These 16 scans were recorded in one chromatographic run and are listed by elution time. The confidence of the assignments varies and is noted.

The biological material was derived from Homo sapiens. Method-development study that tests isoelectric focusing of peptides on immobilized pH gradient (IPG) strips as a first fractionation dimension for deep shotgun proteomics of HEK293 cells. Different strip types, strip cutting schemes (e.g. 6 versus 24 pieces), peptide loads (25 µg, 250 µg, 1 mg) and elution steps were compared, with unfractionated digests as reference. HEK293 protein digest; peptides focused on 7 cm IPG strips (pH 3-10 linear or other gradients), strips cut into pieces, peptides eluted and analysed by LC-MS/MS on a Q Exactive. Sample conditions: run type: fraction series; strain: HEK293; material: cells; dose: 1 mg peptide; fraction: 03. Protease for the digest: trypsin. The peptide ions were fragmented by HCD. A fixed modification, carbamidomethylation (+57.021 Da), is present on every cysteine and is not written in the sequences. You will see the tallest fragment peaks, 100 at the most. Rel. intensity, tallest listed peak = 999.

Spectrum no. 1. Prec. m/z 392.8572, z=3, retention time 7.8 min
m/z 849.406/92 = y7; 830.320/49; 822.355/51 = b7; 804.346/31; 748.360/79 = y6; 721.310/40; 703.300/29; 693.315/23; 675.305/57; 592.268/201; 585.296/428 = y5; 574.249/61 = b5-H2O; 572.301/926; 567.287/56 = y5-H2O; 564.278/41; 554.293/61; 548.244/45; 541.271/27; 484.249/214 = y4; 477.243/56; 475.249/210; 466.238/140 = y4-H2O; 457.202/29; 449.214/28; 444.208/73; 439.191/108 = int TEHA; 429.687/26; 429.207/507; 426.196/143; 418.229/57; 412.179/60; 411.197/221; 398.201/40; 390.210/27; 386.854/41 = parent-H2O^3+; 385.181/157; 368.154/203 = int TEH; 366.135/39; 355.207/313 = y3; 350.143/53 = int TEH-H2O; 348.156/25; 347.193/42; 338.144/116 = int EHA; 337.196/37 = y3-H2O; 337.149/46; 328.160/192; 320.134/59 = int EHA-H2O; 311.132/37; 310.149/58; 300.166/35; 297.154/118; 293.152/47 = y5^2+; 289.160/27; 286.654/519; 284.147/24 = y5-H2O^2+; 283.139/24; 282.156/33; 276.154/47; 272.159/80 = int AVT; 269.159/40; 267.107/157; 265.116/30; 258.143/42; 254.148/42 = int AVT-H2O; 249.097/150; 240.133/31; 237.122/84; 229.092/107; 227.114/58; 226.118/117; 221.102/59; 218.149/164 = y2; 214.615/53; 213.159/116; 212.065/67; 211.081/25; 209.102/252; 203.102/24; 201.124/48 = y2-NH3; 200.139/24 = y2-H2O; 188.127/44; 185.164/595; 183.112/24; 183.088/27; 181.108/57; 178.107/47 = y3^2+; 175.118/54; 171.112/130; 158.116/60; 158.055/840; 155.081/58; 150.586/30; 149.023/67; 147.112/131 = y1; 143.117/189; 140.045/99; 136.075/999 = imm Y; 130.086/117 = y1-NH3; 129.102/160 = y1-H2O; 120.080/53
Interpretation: [+42.0106]-DAVTYTEHAK (90%)

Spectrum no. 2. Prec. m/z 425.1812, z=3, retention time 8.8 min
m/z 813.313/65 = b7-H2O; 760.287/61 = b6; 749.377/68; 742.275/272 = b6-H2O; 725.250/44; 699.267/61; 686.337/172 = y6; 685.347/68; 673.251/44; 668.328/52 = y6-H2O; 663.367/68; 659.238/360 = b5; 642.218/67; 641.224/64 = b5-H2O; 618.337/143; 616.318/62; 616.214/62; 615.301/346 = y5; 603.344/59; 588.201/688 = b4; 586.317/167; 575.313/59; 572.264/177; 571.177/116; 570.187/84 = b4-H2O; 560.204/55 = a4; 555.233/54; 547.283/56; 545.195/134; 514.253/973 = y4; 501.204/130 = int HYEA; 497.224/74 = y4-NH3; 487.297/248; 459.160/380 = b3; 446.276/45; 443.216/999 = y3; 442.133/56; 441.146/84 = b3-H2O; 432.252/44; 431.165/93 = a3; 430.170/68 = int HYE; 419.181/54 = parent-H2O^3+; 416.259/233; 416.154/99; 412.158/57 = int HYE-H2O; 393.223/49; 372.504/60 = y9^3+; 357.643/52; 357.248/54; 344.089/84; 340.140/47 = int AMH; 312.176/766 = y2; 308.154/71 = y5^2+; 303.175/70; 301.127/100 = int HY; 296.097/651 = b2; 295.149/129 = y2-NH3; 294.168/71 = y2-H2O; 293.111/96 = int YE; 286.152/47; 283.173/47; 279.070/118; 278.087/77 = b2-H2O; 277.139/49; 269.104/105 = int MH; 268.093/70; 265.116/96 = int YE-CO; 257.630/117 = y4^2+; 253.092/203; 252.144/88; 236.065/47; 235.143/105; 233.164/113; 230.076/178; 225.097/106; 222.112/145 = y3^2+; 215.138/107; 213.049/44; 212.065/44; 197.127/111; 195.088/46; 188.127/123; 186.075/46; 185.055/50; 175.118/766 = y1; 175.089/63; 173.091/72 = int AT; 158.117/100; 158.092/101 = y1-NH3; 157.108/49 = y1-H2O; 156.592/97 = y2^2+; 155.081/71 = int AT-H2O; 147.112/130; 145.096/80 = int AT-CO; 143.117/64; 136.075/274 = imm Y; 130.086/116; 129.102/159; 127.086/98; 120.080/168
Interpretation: [+43.0058]-DHYEATAMHR (99%)

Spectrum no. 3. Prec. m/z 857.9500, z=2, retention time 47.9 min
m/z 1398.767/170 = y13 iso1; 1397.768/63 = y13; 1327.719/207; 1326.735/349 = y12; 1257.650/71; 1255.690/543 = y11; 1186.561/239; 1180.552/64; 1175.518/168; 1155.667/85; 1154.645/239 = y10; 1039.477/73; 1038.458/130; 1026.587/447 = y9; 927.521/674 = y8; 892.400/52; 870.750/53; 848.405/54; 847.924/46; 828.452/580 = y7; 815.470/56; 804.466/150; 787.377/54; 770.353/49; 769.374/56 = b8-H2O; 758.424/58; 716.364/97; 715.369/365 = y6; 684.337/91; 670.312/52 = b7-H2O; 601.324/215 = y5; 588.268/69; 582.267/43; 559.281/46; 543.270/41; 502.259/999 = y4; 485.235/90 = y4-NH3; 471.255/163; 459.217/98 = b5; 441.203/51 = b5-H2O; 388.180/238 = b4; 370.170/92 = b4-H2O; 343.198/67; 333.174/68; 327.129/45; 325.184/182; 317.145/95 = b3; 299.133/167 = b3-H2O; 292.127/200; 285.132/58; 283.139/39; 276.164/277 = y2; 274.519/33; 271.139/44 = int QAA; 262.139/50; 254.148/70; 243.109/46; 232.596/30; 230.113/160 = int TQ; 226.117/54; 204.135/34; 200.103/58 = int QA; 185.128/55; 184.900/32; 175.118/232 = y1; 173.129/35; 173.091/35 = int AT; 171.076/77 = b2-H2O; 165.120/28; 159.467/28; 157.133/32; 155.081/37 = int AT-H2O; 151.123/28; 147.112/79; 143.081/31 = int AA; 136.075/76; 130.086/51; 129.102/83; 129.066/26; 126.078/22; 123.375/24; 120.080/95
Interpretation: STQAATQVVLNVPETR with an M+1 precursor (90%)

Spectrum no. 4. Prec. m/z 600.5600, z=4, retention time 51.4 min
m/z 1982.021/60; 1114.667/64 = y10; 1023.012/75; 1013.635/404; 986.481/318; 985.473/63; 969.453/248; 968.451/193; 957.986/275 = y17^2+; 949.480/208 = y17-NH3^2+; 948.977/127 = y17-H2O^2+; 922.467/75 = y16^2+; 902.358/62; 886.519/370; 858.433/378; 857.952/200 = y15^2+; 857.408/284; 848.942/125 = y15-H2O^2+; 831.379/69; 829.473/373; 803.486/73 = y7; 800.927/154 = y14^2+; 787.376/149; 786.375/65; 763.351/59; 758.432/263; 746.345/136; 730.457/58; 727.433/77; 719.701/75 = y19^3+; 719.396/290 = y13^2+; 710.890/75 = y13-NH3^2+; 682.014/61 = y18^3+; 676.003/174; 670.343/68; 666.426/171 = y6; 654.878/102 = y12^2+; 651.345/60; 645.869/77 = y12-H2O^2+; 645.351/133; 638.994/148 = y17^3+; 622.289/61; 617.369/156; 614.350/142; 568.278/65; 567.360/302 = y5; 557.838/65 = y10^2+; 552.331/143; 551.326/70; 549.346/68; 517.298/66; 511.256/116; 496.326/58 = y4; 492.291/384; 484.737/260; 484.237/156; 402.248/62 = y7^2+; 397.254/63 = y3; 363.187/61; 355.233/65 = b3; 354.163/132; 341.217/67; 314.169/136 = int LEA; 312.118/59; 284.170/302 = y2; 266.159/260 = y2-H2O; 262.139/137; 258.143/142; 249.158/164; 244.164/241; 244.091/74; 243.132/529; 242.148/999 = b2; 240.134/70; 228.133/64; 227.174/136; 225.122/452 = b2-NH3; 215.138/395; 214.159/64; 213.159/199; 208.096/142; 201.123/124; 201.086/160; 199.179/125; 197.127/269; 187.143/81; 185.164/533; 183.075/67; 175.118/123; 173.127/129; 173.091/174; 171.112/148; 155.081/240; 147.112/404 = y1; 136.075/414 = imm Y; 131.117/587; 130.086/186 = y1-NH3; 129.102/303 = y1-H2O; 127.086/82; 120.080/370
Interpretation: LQLEAENYEGHTPLHVAVIHK with an M+1 precursor (65%); else LQLEAEN[+0.9840]YEGHTPLHVAVIHK (20%)

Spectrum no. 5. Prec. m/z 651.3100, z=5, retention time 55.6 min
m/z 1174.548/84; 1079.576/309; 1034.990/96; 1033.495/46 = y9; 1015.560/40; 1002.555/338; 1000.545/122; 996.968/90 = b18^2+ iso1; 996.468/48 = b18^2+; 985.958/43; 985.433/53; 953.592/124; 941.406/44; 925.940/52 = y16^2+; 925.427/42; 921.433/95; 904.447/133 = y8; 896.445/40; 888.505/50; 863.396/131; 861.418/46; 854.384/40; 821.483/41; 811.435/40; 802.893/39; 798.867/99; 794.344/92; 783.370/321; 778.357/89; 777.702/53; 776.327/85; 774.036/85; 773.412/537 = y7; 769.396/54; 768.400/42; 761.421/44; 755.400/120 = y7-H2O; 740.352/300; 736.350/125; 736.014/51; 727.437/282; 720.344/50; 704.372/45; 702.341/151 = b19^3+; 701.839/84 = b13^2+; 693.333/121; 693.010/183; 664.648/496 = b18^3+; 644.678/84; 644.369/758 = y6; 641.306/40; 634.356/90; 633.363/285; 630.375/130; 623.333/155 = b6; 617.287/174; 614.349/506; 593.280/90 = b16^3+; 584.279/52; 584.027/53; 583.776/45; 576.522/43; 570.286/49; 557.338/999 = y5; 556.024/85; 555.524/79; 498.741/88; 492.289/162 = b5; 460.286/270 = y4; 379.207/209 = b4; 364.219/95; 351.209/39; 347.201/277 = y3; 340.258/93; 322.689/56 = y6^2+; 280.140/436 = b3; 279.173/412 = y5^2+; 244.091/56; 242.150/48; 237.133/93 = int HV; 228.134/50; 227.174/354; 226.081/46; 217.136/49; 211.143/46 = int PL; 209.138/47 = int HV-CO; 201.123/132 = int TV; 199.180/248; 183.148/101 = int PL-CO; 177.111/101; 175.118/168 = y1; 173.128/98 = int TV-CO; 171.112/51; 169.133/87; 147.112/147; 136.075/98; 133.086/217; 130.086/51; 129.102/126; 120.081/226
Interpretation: AAHVLMPHESTVEHTHVDIN[+0.9840]EMESPLATR (95%)

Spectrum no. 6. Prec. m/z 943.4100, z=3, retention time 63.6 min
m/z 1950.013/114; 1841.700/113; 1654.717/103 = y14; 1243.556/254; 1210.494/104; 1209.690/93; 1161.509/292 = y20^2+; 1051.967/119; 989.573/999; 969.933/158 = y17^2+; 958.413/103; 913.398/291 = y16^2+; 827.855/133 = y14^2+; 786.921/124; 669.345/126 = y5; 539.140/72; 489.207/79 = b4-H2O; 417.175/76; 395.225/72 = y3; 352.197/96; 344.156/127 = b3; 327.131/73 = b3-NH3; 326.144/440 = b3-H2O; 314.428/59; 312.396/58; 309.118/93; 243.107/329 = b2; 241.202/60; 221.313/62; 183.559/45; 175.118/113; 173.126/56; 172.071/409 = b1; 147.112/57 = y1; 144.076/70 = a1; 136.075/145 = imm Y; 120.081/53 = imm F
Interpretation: [+43.0058]-QATYGYYLGNPAEFHDSSDHHTFK (90%)

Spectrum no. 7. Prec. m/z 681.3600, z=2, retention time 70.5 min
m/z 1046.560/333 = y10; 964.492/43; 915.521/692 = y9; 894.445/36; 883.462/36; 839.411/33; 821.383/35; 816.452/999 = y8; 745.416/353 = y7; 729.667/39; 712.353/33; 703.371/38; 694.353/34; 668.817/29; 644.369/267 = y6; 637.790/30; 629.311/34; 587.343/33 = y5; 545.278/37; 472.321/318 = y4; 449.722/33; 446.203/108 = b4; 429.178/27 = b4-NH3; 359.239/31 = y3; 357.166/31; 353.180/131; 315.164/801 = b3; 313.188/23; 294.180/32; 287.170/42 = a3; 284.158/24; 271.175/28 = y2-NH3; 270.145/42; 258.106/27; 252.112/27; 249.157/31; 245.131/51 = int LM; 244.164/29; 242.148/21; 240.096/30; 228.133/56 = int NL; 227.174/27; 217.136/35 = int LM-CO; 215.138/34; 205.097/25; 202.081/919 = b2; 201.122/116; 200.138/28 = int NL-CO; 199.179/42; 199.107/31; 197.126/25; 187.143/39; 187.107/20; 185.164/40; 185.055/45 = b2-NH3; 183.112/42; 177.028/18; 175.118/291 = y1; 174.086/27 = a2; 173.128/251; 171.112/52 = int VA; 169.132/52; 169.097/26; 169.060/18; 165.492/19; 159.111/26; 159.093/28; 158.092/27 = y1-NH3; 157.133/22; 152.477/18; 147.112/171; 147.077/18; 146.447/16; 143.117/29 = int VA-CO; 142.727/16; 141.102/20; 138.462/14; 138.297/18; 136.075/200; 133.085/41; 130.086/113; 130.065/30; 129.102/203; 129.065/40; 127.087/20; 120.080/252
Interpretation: SNLMVATGDLAIR with an M+1 precursor (90%)

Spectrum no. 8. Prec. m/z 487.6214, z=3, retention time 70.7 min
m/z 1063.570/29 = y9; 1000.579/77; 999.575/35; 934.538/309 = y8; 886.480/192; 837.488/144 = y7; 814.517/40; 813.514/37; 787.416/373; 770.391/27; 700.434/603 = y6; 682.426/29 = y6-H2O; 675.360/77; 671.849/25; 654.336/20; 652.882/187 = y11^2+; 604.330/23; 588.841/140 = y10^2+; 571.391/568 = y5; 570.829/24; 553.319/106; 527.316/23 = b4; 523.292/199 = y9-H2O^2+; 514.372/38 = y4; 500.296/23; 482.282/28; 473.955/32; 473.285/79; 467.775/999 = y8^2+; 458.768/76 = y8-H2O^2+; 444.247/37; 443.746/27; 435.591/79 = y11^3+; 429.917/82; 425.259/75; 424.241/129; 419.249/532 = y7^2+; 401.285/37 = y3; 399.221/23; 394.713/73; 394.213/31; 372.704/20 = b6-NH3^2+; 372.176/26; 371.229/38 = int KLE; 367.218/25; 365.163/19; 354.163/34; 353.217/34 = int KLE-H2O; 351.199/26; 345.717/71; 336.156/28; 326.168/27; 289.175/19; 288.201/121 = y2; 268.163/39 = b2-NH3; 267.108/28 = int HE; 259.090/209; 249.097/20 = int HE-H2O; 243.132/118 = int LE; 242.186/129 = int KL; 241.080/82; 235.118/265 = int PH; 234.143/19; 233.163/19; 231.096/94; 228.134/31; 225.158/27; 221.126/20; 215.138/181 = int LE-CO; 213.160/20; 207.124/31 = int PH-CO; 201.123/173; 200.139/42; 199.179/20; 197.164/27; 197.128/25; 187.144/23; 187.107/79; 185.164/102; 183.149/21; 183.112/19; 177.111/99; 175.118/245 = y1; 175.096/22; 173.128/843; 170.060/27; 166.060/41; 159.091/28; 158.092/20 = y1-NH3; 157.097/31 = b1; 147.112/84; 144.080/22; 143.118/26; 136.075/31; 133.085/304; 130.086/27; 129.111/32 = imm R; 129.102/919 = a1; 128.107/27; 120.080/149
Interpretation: [+43.0058]-LKLEPHEGLLLR (99%)

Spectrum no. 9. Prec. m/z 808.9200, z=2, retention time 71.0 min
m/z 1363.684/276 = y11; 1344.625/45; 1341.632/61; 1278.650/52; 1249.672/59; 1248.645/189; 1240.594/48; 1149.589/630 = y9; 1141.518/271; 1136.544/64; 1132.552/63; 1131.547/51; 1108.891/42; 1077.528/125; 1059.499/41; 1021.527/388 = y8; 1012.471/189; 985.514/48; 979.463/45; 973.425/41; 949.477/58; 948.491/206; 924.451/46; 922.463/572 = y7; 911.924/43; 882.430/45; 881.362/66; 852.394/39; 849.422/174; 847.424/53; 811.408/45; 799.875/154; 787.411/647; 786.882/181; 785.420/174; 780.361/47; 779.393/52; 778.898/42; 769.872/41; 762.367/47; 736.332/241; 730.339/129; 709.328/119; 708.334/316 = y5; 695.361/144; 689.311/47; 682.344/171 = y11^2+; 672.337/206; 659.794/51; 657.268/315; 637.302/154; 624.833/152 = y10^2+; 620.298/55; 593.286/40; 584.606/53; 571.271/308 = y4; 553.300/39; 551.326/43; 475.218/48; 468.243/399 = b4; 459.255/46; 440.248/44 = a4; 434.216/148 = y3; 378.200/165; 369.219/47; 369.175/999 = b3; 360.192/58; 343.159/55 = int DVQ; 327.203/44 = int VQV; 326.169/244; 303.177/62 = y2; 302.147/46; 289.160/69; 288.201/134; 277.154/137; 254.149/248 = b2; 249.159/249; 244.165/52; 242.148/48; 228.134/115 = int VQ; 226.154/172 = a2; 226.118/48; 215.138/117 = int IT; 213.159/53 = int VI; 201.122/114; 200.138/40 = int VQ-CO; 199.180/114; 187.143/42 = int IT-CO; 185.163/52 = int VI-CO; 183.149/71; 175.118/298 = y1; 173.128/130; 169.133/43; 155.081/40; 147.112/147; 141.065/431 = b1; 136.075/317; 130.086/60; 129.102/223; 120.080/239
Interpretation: [+43.0058]-PIDVQVITHHMQR (99%)

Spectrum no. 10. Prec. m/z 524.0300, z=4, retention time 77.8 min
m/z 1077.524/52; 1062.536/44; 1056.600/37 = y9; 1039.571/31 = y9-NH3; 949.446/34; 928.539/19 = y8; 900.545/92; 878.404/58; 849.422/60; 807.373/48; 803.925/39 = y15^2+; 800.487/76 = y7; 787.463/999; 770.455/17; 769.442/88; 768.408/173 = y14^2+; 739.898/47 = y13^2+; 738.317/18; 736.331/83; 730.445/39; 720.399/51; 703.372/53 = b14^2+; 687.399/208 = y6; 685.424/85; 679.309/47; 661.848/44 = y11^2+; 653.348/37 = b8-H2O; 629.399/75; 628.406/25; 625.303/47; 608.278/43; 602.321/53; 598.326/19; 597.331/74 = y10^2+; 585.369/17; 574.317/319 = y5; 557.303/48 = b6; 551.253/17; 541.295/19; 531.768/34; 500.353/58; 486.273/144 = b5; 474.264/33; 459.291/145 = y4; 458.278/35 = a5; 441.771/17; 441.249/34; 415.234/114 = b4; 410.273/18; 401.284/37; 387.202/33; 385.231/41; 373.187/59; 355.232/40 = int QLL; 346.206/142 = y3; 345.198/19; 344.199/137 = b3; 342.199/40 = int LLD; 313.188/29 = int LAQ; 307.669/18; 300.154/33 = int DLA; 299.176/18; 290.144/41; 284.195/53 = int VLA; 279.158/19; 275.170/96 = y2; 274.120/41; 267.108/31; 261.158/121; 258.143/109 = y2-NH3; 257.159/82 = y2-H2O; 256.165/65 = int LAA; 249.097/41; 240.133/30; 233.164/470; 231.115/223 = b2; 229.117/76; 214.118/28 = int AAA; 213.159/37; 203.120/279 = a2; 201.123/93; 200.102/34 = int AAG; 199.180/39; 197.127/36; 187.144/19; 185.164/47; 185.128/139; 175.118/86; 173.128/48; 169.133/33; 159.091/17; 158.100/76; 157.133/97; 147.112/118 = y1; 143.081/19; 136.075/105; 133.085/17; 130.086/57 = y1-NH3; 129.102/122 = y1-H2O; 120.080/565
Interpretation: MVLAAAGGVEHQQLLDLAQK with an M+1 precursor (90%)

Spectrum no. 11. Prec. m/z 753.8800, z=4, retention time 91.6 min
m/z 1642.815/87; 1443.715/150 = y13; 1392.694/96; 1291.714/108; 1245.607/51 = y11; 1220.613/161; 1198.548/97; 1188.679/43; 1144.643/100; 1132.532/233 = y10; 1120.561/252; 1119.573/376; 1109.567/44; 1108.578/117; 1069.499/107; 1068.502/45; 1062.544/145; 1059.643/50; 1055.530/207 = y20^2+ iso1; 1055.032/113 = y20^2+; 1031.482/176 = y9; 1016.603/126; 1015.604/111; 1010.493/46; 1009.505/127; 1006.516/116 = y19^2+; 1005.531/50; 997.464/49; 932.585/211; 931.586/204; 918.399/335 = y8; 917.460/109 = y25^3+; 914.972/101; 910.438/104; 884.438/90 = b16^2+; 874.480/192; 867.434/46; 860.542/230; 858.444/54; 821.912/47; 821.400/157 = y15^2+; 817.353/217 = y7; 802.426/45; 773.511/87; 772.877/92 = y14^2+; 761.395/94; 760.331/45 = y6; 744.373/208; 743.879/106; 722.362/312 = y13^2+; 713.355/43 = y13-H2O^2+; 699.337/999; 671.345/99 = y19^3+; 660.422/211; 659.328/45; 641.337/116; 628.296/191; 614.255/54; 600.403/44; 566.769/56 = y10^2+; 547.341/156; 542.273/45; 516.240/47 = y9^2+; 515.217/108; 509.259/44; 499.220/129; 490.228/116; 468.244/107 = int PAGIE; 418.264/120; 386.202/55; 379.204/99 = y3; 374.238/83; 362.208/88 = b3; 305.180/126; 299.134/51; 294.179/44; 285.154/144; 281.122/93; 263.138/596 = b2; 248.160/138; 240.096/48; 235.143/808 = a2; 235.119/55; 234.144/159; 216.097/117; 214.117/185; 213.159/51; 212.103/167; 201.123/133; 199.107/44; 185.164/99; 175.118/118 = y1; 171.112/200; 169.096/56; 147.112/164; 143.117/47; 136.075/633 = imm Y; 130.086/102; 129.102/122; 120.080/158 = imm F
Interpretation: VYVYLQ[+0.9840]HPAGIEPTPTLTLTGHDEFGR (80%); else VYVYLQHPAGIEPTPTLTLTGHDEFGR with an M+1 precursor (20%)
The 1 Da shift has two readings: isotope or deamidation.

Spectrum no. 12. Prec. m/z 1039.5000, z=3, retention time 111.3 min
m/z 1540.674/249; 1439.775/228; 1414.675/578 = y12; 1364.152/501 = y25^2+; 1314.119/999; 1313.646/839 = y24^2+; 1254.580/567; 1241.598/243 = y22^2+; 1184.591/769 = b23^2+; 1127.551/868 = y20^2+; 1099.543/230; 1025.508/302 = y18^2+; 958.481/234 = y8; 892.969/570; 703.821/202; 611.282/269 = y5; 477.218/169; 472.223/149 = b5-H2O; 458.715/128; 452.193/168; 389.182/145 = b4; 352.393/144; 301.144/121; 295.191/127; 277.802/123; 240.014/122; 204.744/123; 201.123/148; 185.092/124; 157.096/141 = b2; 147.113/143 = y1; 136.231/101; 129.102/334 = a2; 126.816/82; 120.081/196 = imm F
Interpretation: GVMTTGSDIGFSVIQAHDVQNPLHFGEMK with an M+1 precursor (90%)

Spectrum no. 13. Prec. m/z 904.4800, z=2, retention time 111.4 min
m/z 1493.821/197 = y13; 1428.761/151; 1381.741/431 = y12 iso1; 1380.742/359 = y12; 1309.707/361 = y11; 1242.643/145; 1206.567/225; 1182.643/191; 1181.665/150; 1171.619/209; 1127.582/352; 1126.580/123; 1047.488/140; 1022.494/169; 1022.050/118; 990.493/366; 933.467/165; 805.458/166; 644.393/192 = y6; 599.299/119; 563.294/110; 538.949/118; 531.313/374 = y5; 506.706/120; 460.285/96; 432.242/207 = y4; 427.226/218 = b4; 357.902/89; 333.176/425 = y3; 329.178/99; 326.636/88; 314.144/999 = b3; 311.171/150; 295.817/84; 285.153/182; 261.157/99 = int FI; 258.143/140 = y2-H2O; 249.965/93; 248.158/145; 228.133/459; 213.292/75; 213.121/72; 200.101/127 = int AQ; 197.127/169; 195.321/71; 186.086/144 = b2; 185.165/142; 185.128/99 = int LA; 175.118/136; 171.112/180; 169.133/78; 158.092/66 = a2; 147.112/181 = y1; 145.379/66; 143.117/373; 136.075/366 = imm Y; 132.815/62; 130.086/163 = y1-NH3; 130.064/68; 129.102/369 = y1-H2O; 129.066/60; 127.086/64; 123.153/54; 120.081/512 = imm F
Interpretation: NAQLAQYNFILVVGEK with an M+1 precursor (90%)

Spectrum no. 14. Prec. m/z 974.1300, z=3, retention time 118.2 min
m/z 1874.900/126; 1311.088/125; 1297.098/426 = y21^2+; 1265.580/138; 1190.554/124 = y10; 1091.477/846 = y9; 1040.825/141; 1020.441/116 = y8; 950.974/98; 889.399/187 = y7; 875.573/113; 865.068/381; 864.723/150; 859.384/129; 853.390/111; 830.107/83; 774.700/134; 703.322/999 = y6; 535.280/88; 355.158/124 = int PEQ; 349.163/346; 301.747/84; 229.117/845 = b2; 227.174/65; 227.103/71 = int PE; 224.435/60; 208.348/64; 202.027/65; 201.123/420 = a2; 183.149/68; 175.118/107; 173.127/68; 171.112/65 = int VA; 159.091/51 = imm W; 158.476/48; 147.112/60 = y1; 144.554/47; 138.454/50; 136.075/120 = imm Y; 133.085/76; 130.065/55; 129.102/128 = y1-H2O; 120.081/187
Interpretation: DLVPN[+0.9840]HLSYYLYNHVAMWPEQSDK (45%); else DLVPNHLSYYLYNHVAMWPEQSDK with an M+1 precursor (30%); else DLVPNHLSYYLYN[+0.9840]HVAMWPEQSDK (15%)

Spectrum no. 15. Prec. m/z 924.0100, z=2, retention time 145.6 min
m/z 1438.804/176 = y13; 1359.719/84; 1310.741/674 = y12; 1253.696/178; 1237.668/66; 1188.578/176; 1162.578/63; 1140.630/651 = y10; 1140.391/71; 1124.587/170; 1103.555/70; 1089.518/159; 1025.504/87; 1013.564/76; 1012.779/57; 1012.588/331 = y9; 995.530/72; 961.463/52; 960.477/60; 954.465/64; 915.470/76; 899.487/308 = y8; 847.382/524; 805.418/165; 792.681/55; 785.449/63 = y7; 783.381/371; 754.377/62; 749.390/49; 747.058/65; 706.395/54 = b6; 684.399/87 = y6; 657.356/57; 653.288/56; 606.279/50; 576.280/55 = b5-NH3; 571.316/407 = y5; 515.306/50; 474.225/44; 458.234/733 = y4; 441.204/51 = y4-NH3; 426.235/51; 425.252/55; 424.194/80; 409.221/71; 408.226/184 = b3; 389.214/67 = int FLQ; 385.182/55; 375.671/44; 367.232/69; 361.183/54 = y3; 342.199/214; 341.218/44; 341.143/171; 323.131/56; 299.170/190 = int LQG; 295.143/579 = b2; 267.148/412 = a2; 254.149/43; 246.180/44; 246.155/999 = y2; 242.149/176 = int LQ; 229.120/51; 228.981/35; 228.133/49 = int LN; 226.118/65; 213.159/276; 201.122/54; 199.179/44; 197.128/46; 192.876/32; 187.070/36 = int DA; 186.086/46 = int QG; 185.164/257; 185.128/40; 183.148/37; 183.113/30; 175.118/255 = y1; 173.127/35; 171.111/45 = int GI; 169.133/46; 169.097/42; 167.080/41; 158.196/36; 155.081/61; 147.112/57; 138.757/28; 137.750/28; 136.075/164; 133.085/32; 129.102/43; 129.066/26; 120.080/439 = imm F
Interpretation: FFLQGIQLNTILPDAR with an M+1 precursor (90%)

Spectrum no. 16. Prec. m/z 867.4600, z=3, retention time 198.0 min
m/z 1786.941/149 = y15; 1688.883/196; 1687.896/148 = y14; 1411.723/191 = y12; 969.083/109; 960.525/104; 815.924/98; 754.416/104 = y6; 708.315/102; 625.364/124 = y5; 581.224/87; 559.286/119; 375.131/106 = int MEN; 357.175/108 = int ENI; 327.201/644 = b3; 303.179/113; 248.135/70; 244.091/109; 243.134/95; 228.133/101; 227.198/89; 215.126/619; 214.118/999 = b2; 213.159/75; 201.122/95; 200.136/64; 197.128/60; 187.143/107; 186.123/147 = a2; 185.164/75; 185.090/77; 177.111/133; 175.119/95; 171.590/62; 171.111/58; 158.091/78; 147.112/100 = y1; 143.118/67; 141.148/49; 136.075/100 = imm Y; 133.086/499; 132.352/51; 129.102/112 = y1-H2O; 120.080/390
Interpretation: [+43.0058]-AVLMENIVYLTNSLELEHIEVK (90%)